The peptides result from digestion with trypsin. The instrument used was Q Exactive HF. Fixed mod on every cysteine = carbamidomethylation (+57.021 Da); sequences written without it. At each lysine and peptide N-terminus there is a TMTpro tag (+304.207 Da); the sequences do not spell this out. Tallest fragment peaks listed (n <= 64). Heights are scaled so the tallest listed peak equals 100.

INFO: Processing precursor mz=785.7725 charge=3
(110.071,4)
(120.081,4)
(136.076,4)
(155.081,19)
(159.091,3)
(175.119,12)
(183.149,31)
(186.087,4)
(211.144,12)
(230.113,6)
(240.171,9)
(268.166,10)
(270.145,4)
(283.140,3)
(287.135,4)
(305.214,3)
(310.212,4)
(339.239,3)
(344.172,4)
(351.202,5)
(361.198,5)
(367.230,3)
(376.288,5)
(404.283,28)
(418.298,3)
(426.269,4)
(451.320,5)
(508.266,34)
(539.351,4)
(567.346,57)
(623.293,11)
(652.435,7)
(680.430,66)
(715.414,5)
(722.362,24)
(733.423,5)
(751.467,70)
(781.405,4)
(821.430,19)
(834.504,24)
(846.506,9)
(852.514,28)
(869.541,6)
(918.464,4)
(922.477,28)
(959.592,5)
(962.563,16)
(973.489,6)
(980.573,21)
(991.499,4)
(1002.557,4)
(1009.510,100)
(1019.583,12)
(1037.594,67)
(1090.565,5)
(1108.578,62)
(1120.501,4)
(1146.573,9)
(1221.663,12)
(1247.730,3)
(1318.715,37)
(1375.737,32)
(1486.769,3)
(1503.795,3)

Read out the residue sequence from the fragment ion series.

Neutral mass 2354.296 Da (precursor m/z 785.7725, 3+).

Take water plus a proton (19.018) as the start and read the y series from the C-terminus:
y1 175.119: +156.101 = R
y2 361.198: +186.079 = W
y3 508.266: +147.068 = F
y4 623.293: +115.027 = D
y5 722.362: +99.069 = V
y6 821.430: +99.068 = V
y7 922.477: +101.047 = T
y8 1009.510: +87.033 = S
y9 1108.578: +99.068 = V
y10 1221.663: +113.085 = L/I
y11 1318.715: +97.052 = P
y12 1375.737: +57.022 = G
y13 1503.795: +128.058 = Q
Last y -> MH+ (whole peptide): 851.51 = a gap, left open

The b series goes from the N-terminus, and its starting value is a proton (1.007):
b1 404.283: +403.276 = V with the terminal +304.21
b2 567.346: +163.063 = Y
b3 680.430: +113.084 = L/I
b4 751.467: +71.037 = A
b5 852.514: +101.047 = T
b6 980.573: +128.059 = Q
b7 1037.594: +57.021 = G
b9 1247.730: +210.136 = a gap that fits L/I + P (order open)

The match is the peptide VYIATQGPIVSTVVDFWR. Its calculated mass is 2354.296 Da. The ladders do not distinguish L from I.

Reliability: 0.99
Fragment annotation: 1009.51 y8, 751.47 b4, 1037.59 b7, 680.43 b3, 1108.58 y9, 567.35 b2, 1318.72 y11, 508.27 y3, 1375.74 y12, 183.15 int. PI-28, 404.28 b1, 852.51 b5, 922.48 y7, 834.50 b5-18, 722.36 y5, 980.57 b6, 155.08 int. GP, 821.43 y6, 962.56 b6-18, 1221.66 y10, 211.14 int. PI, 1019.58 b7-18, 175.12 y1, 623.29 y4, 268.17 int. GPI, 652.44 a3, 230.11 int. TQ, 376.29 a1, 361.20 y2, 1090.57 y9-18, 991.50 y8-18, 344.17 y2-17, 120.08 F immonium, 136.08 Y immonium, 287.14 int. TQG, 539.35 a2, 310.21 int. PIV, 186.09 int. QG, 1486.77 y13-17, 305.21 cleaved tag, 159.09 W immonium, 1503.80 y13, 283.14 int. QGP, 1247.73 b9